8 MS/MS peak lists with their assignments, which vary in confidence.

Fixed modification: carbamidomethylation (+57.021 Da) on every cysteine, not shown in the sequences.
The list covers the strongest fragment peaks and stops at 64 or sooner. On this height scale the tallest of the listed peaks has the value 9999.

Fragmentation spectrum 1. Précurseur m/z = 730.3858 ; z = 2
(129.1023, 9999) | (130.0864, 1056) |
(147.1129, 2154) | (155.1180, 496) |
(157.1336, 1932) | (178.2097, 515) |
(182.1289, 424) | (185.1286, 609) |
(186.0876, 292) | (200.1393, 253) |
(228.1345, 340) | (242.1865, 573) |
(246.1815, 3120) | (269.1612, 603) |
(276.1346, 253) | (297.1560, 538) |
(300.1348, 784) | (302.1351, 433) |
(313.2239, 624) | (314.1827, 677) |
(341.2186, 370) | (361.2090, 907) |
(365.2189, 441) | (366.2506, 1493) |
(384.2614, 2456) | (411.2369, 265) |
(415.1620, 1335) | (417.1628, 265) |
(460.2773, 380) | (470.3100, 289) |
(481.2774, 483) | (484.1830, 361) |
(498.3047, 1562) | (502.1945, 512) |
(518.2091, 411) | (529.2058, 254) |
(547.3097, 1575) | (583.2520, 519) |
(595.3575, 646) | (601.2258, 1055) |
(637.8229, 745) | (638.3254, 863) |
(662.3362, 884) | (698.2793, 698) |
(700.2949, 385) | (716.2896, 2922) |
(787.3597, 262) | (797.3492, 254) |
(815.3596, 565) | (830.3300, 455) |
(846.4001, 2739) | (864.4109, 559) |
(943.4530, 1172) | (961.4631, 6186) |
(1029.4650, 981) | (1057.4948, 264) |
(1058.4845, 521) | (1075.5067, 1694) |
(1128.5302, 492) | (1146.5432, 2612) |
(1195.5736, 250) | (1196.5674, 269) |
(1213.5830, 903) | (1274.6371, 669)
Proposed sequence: ALKANPW[Oxidation]DSVDVK with an M+1 precursor
Certainty: confident
Alternatives: n/a
Monoisotopic mass: 1457.7514 Da | Matched intensity: 86% | Bond coverage: 11 of 12 | Precursor neutral mass: 1458.757 Da (M+1 peak)
Peak identities:
(129.1023, 9999) = y1-18 | (130.0864, 1056) = y1-17 |
(147.1129, 2154) = y1 | (155.1180, 496) = ? |
(157.1336, 1932) = a2 | (178.2097, 515) = ? |
(182.1289, 424) = ? | (185.1286, 609) = b2 |
(186.0876, 292) = int(AN) | (200.1393, 253) = int(KA) |
(228.1345, 340) = ? | (242.1865, 573) = int(LK) |
(246.1815, 3120) = y2 | (269.1612, 603) = ? |
(276.1346, 253) = ? | (297.1560, 538) = ? |
(300.1348, 784) = int(PW[Oxidation]) | (302.1351, 433) = int(DSV) |
(313.2239, 624) = b3 | (314.1827, 677) = int(KAN) |
(341.2186, 370) = ? | (361.2090, 907) = y3 |
(365.2189, 441) = ? | (366.2506, 1493) = b4-18 |
(384.2614, 2456) = b4 | (411.2369, 265) = int(KANP) |
(415.1620, 1335) = int(PW[Oxidation]D) | (417.1628, 265) = int(DSVD) |
(460.2773, 380) = y4 | (470.3100, 289) = a5 |
(481.2774, 483) = b5-17 | (484.1830, 361) = ? |
(498.3047, 1562) = b5 | (502.1945, 512) = int(PW[Oxidation]DS) |
(518.2091, 411) = ? | (529.2058, 254) = int(NPW[Oxidation]D) |
(547.3097, 1575) = y5 | (583.2520, 519) = ? |
(595.3575, 646) = b6 | (601.2258, 1055) = ? |
(637.8229, 745) = y11(2+) | (638.3254, 863) = y11(2+) iso1 |
(662.3362, 884) = y6 | (698.2793, 698) = ? |
(700.2949, 385) = ? | (716.2896, 2922) = int(PW[Oxidation]DSVD) |
(787.3597, 262) = ? | (797.3492, 254) = ? |
(815.3596, 565) = ? | (830.3300, 455) = ? |
(846.4001, 2739) = y7-18 | (864.4109, 559) = y7 |
(943.4530, 1172) = y8-18 | (961.4631, 6186) = y8 |
(1029.4650, 981) = ? | (1057.4948, 264) = y9-18 |
(1058.4845, 521) = y9-17 | (1075.5067, 1694) = y9 |
(1128.5302, 492) = y10-18 | (1146.5432, 2612) = y10 |
(1195.5736, 250) = b11-18 | (1196.5674, 269) = b11-17 |
(1213.5830, 903) = b11 | (1274.6371, 669) = y11

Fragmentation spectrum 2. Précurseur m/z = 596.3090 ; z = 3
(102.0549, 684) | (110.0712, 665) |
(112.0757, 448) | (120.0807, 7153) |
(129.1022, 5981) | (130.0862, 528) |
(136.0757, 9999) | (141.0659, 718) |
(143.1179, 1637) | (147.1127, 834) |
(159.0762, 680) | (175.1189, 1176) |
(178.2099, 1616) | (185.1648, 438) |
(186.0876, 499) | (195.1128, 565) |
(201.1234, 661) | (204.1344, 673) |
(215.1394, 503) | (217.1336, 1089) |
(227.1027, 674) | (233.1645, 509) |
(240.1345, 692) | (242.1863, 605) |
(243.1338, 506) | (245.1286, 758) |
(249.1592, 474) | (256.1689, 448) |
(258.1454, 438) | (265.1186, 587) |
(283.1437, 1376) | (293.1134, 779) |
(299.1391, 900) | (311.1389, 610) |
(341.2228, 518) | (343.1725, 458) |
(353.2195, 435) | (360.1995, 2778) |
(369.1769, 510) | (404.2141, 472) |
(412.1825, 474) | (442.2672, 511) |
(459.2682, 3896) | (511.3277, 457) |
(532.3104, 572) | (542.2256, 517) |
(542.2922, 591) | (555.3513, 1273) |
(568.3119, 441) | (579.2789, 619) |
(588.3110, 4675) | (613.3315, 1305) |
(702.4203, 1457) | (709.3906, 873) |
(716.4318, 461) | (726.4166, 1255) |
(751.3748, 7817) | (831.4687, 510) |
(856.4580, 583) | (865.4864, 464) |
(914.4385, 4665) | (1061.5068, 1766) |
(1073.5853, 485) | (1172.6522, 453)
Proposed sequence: [Acetyl]-Q[Deamidated]KELAIFYYEVGQR
Certainty: probable
Alternatives: n/a
Monoisotopic mass: 1785.8938 Da | Error: +6.4 ppm | Matched intensity: 59% | Bond coverage: 7 of 13 | Precursor neutral mass: 1785.905 Da
Peak identities:
(102.0549, 684) = E immonium | (110.0712, 665) = ? |
(112.0757, 448) = ? | (120.0807, 7153) = F immonium |
(129.1022, 5981) = ? | (130.0862, 528) = ? |
(136.0757, 9999) = Y immonium | (141.0659, 718) = ? |
(143.1179, 1637) = ? | (147.1127, 834) = ? |
(159.0762, 680) = ? | (175.1189, 1176) = y1 |
(178.2099, 1616) = ? | (185.1648, 438) = ? |
(186.0876, 499) = int(GQ) | (195.1128, 565) = ? |
(201.1234, 661) = ? | (204.1344, 673) = ? |
(215.1394, 503) = int(EL-28) | (217.1336, 1089) = ? |
(227.1027, 674) = ? | (233.1645, 509) = ? |
(240.1345, 692) = int(KE-18) | (242.1863, 605) = ? |
(243.1338, 506) = int(EL) | (245.1286, 758) = ? |
(249.1592, 474) = ? | (256.1689, 448) = ? |
(258.1454, 438) = int(KE) | (265.1186, 587) = int(YE-28) |
(283.1437, 1376) = int(FY-28) | (293.1134, 779) = int(YE) |
(299.1391, 900) = ? | (311.1389, 610) = int(FY) |
(341.2228, 518) = ? | (343.1725, 458) = y3-17 |
(353.2195, 435) = ? | (360.1995, 2778) = y3 |
(369.1769, 510) = ? | (404.2141, 472) = ? |
(412.1825, 474) = ? | (442.2672, 511) = int(KELA) |
(459.2682, 3896) = y4 | (511.3277, 457) = ? |
(532.3104, 572) = ? | (542.2256, 517) = ? |
(542.2922, 591) = ? | (555.3513, 1273) = ? |
(568.3119, 441) = ? | (579.2789, 619) = ? |
(588.3110, 4675) = y5 | (613.3315, 1305) = ? |
(702.4203, 1457) = ? | (709.3906, 873) = ? |
(716.4318, 461) = ? | (726.4166, 1255) = ? |
(751.3748, 7817) = y6 | (831.4687, 510) = ? |
(856.4580, 583) = ? | (865.4864, 464) = ? |
(914.4385, 4665) = y7 | (1061.5068, 1766) = y8 |
(1073.5853, 485) = ? | (1172.6522, 453) = ?

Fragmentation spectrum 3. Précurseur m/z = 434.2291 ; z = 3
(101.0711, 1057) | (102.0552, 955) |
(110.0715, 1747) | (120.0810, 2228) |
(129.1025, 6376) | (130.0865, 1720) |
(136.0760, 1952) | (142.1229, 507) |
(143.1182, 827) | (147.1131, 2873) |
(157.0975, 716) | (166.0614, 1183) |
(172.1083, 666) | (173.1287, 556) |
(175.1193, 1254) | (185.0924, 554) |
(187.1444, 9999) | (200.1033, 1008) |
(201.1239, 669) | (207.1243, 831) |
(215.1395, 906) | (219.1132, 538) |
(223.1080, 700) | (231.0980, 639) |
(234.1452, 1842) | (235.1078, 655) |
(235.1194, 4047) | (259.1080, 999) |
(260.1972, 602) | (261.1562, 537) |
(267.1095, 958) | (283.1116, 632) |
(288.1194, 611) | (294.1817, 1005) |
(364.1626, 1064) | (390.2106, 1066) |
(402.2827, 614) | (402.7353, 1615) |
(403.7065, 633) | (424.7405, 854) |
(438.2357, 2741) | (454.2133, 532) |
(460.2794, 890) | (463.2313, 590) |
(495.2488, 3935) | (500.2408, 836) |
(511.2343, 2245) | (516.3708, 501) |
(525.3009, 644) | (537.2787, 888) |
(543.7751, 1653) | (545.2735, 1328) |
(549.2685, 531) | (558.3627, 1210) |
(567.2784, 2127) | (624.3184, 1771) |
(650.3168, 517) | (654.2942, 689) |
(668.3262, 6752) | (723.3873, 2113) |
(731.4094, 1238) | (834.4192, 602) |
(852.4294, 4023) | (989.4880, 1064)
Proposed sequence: TLPHEVIGCFK
Certainty: confident
Alternatives: n/a
Monoisotopic mass: 1299.6645 Da | Error: +0.7 ppm | Matched intensity: 49% | Bond coverage: 9 of 10 | Precursor neutral mass: 1299.665 Da
Peak identities:
(101.0711, 1057) = ? | (102.0552, 955) = E immonium |
(110.0715, 1747) = H immonium | (120.0810, 2228) = F immonium |
(129.1025, 6376) = y1-18 | (130.0865, 1720) = y1-17 |
(136.0760, 1952) = ? | (142.1229, 507) = ? |
(143.1182, 827) = ? | (147.1131, 2873) = y1 |
(157.0975, 716) = ? | (166.0614, 1183) = ? |
(172.1083, 666) = ? | (173.1287, 556) = ? |
(175.1193, 1254) = ? | (185.0924, 554) = ? |
(187.1444, 9999) = a2 | (200.1033, 1008) = ? |
(201.1239, 669) = ? | (207.1243, 831) = ? |
(215.1395, 906) = b2 | (219.1132, 538) = ? |
(223.1080, 700) = ? | (231.0980, 639) = ? |
(234.1452, 1842) = ? | (235.1078, 655) = ? |
(235.1194, 4047) = ? | (259.1080, 999) = ? |
(260.1972, 602) = ? | (261.1562, 537) = ? |
(267.1095, 958) = ? | (283.1116, 632) = ? |
(288.1194, 611) = ? | (294.1817, 1005) = y2 |
(364.1626, 1064) = int(PHE) | (390.2106, 1066) = ? |
(402.2827, 614) = ? | (402.7353, 1615) = ? |
(403.7065, 633) = ? | (424.7405, 854) = ? |
(438.2357, 2741) = ? | (454.2133, 532) = y3 |
(460.2794, 890) = ? | (463.2313, 590) = int(PHEV) |
(495.2488, 3935) = y8(2+) | (500.2408, 836) = ? |
(511.2343, 2245) = y4 | (516.3708, 501) = ? |
(525.3009, 644) = ? | (537.2787, 888) = ? |
(543.7751, 1653) = y9(2+) | (545.2735, 1328) = ? |
(549.2685, 531) = ? | (558.3627, 1210) = ? |
(567.2784, 2127) = ? | (624.3184, 1771) = y5 |
(650.3168, 517) = ? | (654.2942, 689) = ? |
(668.3262, 6752) = ? | (723.3873, 2113) = y6 |
(731.4094, 1238) = ? | (834.4192, 602) = y7-18 |
(852.4294, 4023) = y7 | (989.4880, 1064) = y8

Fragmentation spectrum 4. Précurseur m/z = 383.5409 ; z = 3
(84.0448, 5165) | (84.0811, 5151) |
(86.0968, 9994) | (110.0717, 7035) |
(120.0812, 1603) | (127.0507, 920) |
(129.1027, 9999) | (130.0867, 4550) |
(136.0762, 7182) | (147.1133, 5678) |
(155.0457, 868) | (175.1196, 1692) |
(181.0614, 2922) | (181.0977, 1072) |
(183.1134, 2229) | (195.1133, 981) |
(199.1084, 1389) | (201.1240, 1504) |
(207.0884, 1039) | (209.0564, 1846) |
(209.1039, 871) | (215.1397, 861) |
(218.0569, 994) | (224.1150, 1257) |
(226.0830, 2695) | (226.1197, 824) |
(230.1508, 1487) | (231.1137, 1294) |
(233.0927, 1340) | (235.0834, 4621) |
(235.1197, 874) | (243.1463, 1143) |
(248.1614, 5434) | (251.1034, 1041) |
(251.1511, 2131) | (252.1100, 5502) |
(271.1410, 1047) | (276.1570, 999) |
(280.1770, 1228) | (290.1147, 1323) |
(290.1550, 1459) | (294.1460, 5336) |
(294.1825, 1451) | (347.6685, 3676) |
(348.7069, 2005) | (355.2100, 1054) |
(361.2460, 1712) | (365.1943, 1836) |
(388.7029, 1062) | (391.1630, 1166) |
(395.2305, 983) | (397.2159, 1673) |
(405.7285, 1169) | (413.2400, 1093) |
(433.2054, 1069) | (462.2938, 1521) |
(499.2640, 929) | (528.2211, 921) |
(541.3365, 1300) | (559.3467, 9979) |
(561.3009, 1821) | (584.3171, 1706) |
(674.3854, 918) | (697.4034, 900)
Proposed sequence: [Glu->pyro-Glu]-ENINHPTITK
Certainty: confident
Alternatives: n/a
Monoisotopic mass: 1147.5986 Da | Error: +2.0 ppm | Matched intensity: 60% | Bond coverage: 8 of 9 | Precursor neutral mass: 1147.601 Da
Peak identities:
(84.0448, 5165) = a1 | (84.0811, 5151) = K-17 immonium |
(86.0968, 9994) = L/I immonium | (110.0717, 7035) = H immonium |
(120.0812, 1603) = ? | (127.0507, 920) = ? |
(129.1027, 9999) = y1-18 | (130.0867, 4550) = y1-17 |
(136.0762, 7182) = ? | (147.1133, 5678) = y1 |
(155.0457, 868) = ? | (175.1196, 1692) = ? |
(181.0614, 2922) = ? | (181.0977, 1072) = int(PT-18) |
(183.1134, 2229) = ? | (195.1133, 981) = ? |
(199.1084, 1389) = int(PT) | (201.1240, 1504) = ? |
(207.0884, 1039) = ? | (209.0564, 1846) = b2-17 |
(209.1039, 871) = ? | (215.1397, 861) = int(TI) |
(218.0569, 994) = ? | (224.1150, 1257) = int(NH-28) |
(226.0830, 2695) = b2 | (226.1197, 824) = ? |
(230.1508, 1487) = y2-18 | (231.1137, 1294) = ? |
(233.0927, 1340) = ? | (235.0834, 4621) = ? |
(235.1197, 874) = int(HP) | (243.1463, 1143) = ? |
(248.1614, 5434) = y2 | (251.1034, 1041) = ? |
(251.1511, 2131) = ? | (252.1100, 5502) = int(NH) |
(271.1410, 1047) = ? | (276.1570, 999) = ? |
(280.1770, 1228) = y5(2+) | (290.1147, 1323) = ? |
(290.1550, 1459) = ? | (294.1460, 5336) = ? |
(294.1825, 1451) = ? | (347.6685, 3676) = ? |
(348.7069, 2005) = y6(2+) | (355.2100, 1054) = ? |
(361.2460, 1712) = y3 | (365.1943, 1836) = int(INH) |
(388.7029, 1062) = ? | (391.1630, 1166) = ? |
(395.2305, 983) = ? | (397.2159, 1673) = y7-17(2+) |
(405.7285, 1169) = y7(2+) | (413.2400, 1093) = int(PTIT) |
(433.2054, 1069) = ? | (462.2938, 1521) = y4 |
(499.2640, 929) = ? | (528.2211, 921) = ? |
(541.3365, 1300) = y5-18 | (559.3467, 9979) = y5 |
(561.3009, 1821) = ? | (584.3171, 1706) = ? |
(674.3854, 918) = ? | (697.4034, 900) = ?

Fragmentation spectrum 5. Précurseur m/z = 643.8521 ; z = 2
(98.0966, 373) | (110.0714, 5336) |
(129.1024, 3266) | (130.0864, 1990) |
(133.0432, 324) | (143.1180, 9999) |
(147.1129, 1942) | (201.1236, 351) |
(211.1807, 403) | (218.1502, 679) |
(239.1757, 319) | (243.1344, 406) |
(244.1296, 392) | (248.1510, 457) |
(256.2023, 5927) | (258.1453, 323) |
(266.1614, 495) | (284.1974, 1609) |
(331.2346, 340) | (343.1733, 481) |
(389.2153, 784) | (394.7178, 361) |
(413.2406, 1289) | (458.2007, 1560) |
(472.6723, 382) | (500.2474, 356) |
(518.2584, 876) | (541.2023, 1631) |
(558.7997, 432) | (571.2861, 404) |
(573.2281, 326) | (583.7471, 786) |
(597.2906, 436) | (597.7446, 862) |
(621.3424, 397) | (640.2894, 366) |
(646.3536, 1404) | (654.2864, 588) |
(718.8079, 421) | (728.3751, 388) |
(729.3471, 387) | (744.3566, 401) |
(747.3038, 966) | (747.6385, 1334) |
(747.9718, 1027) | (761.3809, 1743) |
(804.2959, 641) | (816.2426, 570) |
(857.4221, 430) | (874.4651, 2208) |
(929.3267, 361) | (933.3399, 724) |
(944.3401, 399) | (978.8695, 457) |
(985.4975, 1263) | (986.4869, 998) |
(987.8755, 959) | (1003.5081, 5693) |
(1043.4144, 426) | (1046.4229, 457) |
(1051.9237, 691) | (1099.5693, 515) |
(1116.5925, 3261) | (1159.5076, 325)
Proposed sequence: no confident match
Precursor neutral mass: 1285.690 Da

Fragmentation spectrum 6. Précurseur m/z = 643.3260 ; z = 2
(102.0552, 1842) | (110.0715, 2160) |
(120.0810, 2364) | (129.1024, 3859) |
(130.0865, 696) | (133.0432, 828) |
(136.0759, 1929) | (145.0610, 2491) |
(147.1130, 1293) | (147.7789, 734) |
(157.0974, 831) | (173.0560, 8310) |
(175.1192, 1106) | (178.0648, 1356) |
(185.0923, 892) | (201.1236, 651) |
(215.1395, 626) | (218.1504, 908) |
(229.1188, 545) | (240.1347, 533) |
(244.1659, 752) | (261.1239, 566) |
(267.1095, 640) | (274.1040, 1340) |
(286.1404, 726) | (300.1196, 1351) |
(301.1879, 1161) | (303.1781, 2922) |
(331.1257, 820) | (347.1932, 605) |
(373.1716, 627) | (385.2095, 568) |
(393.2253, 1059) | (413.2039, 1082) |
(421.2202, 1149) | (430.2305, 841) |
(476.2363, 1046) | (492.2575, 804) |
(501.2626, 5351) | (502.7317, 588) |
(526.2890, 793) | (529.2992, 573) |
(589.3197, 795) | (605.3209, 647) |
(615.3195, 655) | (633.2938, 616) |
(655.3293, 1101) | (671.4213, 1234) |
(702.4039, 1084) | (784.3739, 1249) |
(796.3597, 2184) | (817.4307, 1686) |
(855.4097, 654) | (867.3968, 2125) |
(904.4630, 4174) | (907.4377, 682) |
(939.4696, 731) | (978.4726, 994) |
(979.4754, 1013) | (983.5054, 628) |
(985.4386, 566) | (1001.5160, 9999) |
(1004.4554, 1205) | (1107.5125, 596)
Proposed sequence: [Acetyl]-EIPSDLLEEAK
Certainty: probable
Alternatives: n/a
Monoisotopic mass: 1284.6449 Da | Error: -5.8 ppm | Matched intensity: 43% | Bond coverage: 9 of 10 | Precursor neutral mass: 1284.637 Da
Peak identities:
(102.0552, 1842) = E immonium | (110.0715, 2160) = ? |
(120.0810, 2364) = ? | (129.1024, 3859) = y1-18 |
(130.0865, 696) = y1-17 | (133.0432, 828) = ? |
(136.0759, 1929) = ? | (145.0610, 2491) = ? |
(147.1130, 1293) = y1 | (147.7789, 734) = ? |
(157.0974, 831) = ? | (173.0560, 8310) = ? |
(175.1192, 1106) = ? | (178.0648, 1356) = ? |
(185.0923, 892) = ? | (201.1236, 651) = y2-17 |
(215.1395, 626) = ? | (218.1504, 908) = y2 |
(229.1188, 545) = ? | (240.1347, 533) = ? |
(244.1659, 752) = ? | (261.1239, 566) = ? |
(267.1095, 640) = ? | (274.1040, 1340) = ? |
(286.1404, 726) = ? | (300.1196, 1351) = int(PSD) |
(301.1879, 1161) = ? | (303.1781, 2922) = ? |
(331.1257, 820) = ? | (347.1932, 605) = y3 |
(373.1716, 627) = ? | (385.2095, 568) = ? |
(393.2253, 1059) = ? | (413.2039, 1082) = int(IPSD) |
(421.2202, 1149) = ? | (430.2305, 841) = ? |
(476.2363, 1046) = y4 | (492.2575, 804) = y9-18(2+) |
(501.2626, 5351) = y9(2+) | (502.7317, 588) = ? |
(526.2890, 793) = int(PSDLL) | (529.2992, 573) = ? |
(589.3197, 795) = y5 | (605.3209, 647) = ? |
(615.3195, 655) = ? | (633.2938, 616) = ? |
(655.3293, 1101) = int(PSDLLE) | (671.4213, 1234) = ? |
(702.4039, 1084) = y6 | (784.3739, 1249) = ? |
(796.3597, 2184) = ? | (817.4307, 1686) = y7 |
(855.4097, 654) = ? | (867.3968, 2125) = ? |
(904.4630, 4174) = y8 | (907.4377, 682) = ? |
(939.4696, 731) = b8 | (978.4726, 994) = ? |
(979.4754, 1013) = ? | (983.5054, 628) = y9-18 |
(985.4386, 566) = ? | (1001.5160, 9999) = y9 |
(1004.4554, 1205) = ? | (1107.5125, 596) = ?

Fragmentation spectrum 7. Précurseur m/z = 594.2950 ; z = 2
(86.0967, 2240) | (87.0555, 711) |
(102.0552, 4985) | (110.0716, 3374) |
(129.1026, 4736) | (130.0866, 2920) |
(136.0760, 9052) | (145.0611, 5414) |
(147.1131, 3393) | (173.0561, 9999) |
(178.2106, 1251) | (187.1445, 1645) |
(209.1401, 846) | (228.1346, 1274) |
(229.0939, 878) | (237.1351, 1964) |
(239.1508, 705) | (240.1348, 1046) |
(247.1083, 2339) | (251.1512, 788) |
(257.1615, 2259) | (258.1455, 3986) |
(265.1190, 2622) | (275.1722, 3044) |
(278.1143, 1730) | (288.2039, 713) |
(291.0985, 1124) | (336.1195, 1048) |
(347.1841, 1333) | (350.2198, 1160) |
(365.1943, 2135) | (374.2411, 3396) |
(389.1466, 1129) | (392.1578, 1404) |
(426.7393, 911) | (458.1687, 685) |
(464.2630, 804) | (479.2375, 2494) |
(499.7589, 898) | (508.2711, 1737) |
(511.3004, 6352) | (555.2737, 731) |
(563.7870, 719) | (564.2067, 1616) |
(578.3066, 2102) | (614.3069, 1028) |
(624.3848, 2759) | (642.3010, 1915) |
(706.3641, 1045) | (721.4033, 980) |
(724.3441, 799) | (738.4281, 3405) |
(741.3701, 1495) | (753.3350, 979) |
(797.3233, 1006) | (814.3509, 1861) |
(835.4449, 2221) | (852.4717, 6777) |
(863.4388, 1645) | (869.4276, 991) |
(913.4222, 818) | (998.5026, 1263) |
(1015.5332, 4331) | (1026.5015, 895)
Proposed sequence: [Acetyl]-EYNNLHVQK with an M+1 precursor
Certainty: probable
Alternatives: n/a
Monoisotopic mass: 1185.5778 Da | Matched intensity: 64% | Bond coverage: 8 of 8 | Precursor neutral mass: 1186.575 Da (M+1 peak)
Peak identities:
(86.0967, 2240) = L/I immonium | (87.0555, 711) = N immonium |
(102.0552, 4985) = E immonium | (110.0716, 3374) = H immonium |
(129.1026, 4736) = y1-18 | (130.0866, 2920) = y1-17 |
(136.0760, 9052) = Y immonium | (145.0611, 5414) = ? |
(147.1131, 3393) = y1 | (173.0561, 9999) = ? |
(178.2106, 1251) = ? | (187.1445, 1645) = ? |
(209.1401, 846) = int(HV-28) | (228.1346, 1274) = int(NL) |
(229.0939, 878) = int(NN) | (237.1351, 1964) = int(HV) |
(239.1508, 705) = ? | (240.1348, 1046) = ? |
(247.1083, 2339) = ? | (251.1512, 788) = int(LH) |
(257.1615, 2259) = y2-18 | (258.1455, 3986) = y2-17 |
(265.1190, 2622) = ? | (275.1722, 3044) = y2 |
(278.1143, 1730) = int(YN) | (288.2039, 713) = ? |
(291.0985, 1124) = ? | (336.1195, 1048) = ? |
(347.1841, 1333) = ? | (350.2198, 1160) = int(LHV) |
(365.1943, 2135) = int(NLH) | (374.2411, 3396) = y3 |
(389.1466, 1129) = ? | (392.1578, 1404) = int(YNN) |
(426.7393, 911) = y7(2+) | (458.1687, 685) = ? |
(464.2630, 804) = int(NLHV) | (479.2375, 2494) = int(NNLH) |
(499.7589, 898) = y8-17(2+) | (508.2711, 1737) = y8(2+) |
(511.3004, 6352) = y4 | (555.2737, 731) = ? |
(563.7870, 719) = ? | (564.2067, 1616) = ? |
(578.3066, 2102) = ? | (614.3069, 1028) = ? |
(624.3848, 2759) = y5 | (642.3010, 1915) = ? |
(706.3641, 1045) = ? | (721.4033, 980) = y6-17 |
(724.3441, 799) = ? | (738.4281, 3405) = y6 |
(741.3701, 1495) = ? | (753.3350, 979) = ? |
(797.3233, 1006) = ? | (814.3509, 1861) = ? |
(835.4449, 2221) = y7-17 | (852.4717, 6777) = y7 |
(863.4388, 1645) = ? | (869.4276, 991) = ? |
(913.4222, 818) = ? | (998.5026, 1263) = y8-17 |
(1015.5332, 4331) = y8 | (1026.5015, 895) = ?

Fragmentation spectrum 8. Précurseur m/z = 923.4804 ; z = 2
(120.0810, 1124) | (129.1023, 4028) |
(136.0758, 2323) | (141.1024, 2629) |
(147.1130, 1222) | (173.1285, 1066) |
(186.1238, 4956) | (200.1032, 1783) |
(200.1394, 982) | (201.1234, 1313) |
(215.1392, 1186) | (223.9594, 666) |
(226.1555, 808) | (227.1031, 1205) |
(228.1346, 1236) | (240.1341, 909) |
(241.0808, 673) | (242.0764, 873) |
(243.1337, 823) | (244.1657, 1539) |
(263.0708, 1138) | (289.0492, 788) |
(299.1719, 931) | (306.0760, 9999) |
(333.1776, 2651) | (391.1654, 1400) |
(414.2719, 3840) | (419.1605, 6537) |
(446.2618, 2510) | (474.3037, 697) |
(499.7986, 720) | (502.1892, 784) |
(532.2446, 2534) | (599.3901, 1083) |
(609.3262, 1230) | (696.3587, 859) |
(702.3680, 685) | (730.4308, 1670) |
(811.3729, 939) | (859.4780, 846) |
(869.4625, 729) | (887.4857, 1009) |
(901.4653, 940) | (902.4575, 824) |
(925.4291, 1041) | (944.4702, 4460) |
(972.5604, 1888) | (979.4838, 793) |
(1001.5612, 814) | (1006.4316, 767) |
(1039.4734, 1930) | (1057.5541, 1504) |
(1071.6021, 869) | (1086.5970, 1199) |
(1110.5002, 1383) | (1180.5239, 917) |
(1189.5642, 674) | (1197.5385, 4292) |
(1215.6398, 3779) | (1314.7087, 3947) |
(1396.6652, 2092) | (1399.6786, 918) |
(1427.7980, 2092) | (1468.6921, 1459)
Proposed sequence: [Acetyl]-DM[Oxidation]LLVENIEMGKPGLK with an M+1 precursor
Certainty: confident
Alternatives: n/a
Monoisotopic mass: 1843.9424 Da | Matched intensity: 23% | Bond coverage: 10 of 15 | Precursor neutral mass: 1844.946 Da (M+1 peak)
Peak identities:
(120.0810, 1124) = ? | (129.1023, 4028) = y1-18 |
(136.0758, 2323) = ? | (141.1024, 2629) = ? |
(147.1130, 1222) = y1 | (173.1285, 1066) = ? |
(186.1238, 4956) = ? | (200.1032, 1783) = ? |
(200.1394, 982) = ? | (201.1234, 1313) = ? |
(215.1392, 1186) = ? | (223.9594, 666) = ? |
(226.1555, 808) = ? | (227.1031, 1205) = ? |
(228.1346, 1236) = ? | (240.1341, 909) = ? |
(241.0808, 673) = b2-64 | (242.0764, 873) = ? |
(243.1337, 823) = ? | (244.1657, 1539) = ? |
(263.0708, 1138) = ? | (289.0492, 788) = ? |
(299.1719, 931) = ? | (306.0760, 9999) = ? |
(333.1776, 2651) = ? | (391.1654, 1400) = ? |
(414.2719, 3840) = y4 | (419.1605, 6537) = ? |
(446.2618, 2510) = ? | (474.3037, 697) = ? |
(499.7986, 720) = ? | (502.1892, 784) = ? |
(532.2446, 2534) = ? | (599.3901, 1083) = y6 |
(609.3262, 1230) = ? | (696.3587, 859) = ? |
(702.3680, 685) = ? | (730.4308, 1670) = y7 |
(811.3729, 939) = ? | (859.4780, 846) = y8 |
(869.4625, 729) = ? | (887.4857, 1009) = ? |
(901.4653, 940) = ? | (902.4575, 824) = ? |
(925.4291, 1041) = ? | (944.4702, 4460) = ? |
(972.5604, 1888) = y9 | (979.4838, 793) = ? |
(1001.5612, 814) = ? | (1006.4316, 767) = ? |
(1039.4734, 1930) = ? | (1057.5541, 1504) = ? |
(1071.6021, 869) = ? | (1086.5970, 1199) = y10 |
(1110.5002, 1383) = ? | (1180.5239, 917) = ? |
(1189.5642, 674) = ? | (1197.5385, 4292) = ? |
(1215.6398, 3779) = y11 | (1314.7087, 3947) = y12 |
(1396.6652, 2092) = ? | (1399.6786, 918) = ? |
(1427.7980, 2092) = y13 | (1468.6921, 1459) = ?

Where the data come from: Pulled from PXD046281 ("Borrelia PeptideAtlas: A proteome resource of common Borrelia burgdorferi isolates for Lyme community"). The biological source of the sample is Borreliella burgdorferi. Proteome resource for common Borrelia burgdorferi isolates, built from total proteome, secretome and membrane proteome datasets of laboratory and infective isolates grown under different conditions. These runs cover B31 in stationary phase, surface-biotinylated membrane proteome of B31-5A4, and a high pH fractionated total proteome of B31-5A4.